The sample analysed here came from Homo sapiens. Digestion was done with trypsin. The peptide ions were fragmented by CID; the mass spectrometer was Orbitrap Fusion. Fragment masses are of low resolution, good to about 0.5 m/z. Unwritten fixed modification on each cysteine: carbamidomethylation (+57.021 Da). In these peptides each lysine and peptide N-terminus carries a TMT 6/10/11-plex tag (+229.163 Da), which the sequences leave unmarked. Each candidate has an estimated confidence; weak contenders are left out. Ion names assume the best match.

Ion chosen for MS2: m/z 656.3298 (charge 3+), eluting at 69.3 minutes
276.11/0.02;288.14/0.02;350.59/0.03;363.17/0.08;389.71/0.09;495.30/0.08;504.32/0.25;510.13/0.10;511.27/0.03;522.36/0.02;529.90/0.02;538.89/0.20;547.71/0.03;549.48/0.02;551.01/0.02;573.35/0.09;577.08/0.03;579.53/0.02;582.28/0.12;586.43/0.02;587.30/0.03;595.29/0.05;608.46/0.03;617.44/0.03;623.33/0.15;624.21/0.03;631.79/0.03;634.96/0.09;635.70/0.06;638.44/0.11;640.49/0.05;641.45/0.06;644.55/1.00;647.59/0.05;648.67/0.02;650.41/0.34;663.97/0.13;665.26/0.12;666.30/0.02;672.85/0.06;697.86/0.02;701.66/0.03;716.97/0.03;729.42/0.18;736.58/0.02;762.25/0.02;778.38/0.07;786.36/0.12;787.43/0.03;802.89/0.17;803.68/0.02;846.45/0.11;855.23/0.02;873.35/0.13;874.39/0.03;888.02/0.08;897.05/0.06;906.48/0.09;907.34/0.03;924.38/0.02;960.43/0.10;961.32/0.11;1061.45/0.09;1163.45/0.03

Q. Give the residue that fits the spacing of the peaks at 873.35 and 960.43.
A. Gap of 87.08 observed, consistent with residue mass 87.03 for serine (S).

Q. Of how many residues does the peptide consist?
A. 16 residues long.

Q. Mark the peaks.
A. 276.11 [y2]; 363.17 [y3]; 389.71 [b6++]; 504.32 [b8++]; 510.13 [y4]; 511.27 [y4 13C]; 538.89 [b9-H2O++]; 547.71 [b9++]; 582.28 [b10-H2O++]; 595.29 [y10++]; 623.33 [y5]; 624.21 [y5 13C]; 650.41 [precursor-H2O+++]; 663.97 [b11-H2O++]; 665.26 [b5]; 666.30 [b5 13C]; 672.85 [b11++]; 729.42 [b12++]; 778.38 [b6]; 786.36 [y6]; 787.43 [y6 13C]; 802.89 [b13++]; 846.45 [b14++]; 873.35 [y7]; 874.39 [y7 13C]; 897.05 [b15++]; 906.48 [b7]; 907.34 [b7 13C]; 960.43 [y8]; 1061.45 [y9]

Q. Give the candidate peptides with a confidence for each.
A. SAYGGLQTSSYLM[Oxidation]STR
Probability: 99%

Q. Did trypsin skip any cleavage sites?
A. None were missed.

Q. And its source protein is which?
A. Neurofilament light polypeptide (NEFL, P07196), residues 422 to 437.